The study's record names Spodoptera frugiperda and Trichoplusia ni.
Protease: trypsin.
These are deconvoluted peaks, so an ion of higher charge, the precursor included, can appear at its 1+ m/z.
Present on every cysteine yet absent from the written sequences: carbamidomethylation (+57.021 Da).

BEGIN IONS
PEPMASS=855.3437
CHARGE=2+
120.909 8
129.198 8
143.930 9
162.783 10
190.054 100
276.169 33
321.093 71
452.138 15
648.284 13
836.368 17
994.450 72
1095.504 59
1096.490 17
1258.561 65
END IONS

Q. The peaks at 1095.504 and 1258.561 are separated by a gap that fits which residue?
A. For a gap of 163.057, the match is tyrosine (Y), with residue mass 163.063.

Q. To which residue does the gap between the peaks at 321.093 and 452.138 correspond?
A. Between the peaks lies a gap of 131.045, matching methionine (M), for which the residue mass is 131.040.

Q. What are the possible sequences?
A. {"[Acetyl]-M[Oxidation]MMYTGTSTEQDTR": "85%", "[Acetyl]-MM[Oxidation]MYTGTSTEQDTR": "15%"}

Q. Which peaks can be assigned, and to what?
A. y2 at 276.169, y5 at 648.284, y7 at 836.368, y9 at 994.450, y10 at 1095.504, y11 at 1258.561, b1 at 190.054, b2 at 321.093, b3 at 452.138

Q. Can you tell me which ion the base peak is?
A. m/z 190.054 corresponds to b1, i.e. the first residue (M), charge 1+.

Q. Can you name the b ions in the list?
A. b1, b2 and b3.

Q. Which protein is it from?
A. Serine/arginine repetitive matrix protein 1 (LOC126911927, A0A9R0EZM4, Spodoptera frugiperda), residues 1 to 14; the same sequence is also encoded elsewhere (other genes: 1).